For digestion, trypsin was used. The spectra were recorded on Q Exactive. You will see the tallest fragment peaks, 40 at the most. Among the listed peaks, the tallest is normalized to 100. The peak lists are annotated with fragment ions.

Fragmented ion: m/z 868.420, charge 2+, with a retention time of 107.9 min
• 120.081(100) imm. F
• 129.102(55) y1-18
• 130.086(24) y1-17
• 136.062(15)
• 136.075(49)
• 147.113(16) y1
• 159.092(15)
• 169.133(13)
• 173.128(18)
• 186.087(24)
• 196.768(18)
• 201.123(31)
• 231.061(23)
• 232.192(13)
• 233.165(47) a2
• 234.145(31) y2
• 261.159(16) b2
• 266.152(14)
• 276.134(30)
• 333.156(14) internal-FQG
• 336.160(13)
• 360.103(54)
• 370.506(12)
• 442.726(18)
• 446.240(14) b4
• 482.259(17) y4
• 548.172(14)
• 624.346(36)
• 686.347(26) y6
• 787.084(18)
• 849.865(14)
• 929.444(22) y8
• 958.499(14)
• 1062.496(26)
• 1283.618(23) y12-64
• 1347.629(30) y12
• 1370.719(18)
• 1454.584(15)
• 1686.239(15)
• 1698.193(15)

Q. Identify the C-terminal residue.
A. Lysine (K)

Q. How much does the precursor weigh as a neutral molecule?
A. M = (m/z − 1.00728) × 2 = 1734.825 Da.

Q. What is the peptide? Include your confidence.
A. {"IFQGLTM(+15.99)DQGFFTSK": "very high"}

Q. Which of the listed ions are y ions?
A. y1, y2, y4, y6, y8 and y12.

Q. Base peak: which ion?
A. The annotation at m/z 120.081 is imm. F, which stands for the immonium ion of phenylalanine.

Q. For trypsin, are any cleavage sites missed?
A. Missed cleavages: none.